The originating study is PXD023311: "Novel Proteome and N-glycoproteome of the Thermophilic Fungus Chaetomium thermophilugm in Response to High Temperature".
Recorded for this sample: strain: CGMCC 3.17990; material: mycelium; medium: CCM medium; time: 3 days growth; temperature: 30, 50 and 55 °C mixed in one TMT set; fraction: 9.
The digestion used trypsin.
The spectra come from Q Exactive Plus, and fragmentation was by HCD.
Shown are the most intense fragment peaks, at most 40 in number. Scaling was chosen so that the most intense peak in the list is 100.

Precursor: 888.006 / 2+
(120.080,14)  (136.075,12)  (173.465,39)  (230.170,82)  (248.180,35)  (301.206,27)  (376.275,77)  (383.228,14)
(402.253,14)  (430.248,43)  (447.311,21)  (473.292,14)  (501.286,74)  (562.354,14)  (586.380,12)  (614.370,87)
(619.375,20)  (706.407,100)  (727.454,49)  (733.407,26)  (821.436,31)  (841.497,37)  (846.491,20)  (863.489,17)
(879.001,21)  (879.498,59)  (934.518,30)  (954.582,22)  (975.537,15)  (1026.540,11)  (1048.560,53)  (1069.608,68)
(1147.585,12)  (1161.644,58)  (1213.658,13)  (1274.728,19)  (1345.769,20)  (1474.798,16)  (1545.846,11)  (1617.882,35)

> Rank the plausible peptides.
[TMT6plex]-AEAILNLDSGWK[TMT6plex] [0.99]

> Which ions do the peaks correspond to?
230.170 [whole tag]; 301.206 [b1]; 376.275 [y1]; 402.253 [a2]; 430.248 [b2]; 473.292 [a3]; 501.286 [b3]; 562.354 [y2]; 614.370 [b4]; 619.375 [y3]; 706.407 [y4]; 727.454 [b5]; 821.436 [y5]; 841.497 [b6]; 879.001 [parent-H2O(2+)]; 879.498 [parent-NH3(2+)]; 934.518 [y6]; 954.582 [b7]; 1048.560 [y7]; 1069.608 [b8]; 1161.644 [y8]; 1213.658 [b10]; 1274.728 [y9]; 1345.769 [y10]; 1474.798 [y11]

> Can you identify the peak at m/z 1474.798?
Identity of m/z 1474.798: y11 - the last 11 residues (EAILNLDSGWK), charge 1+.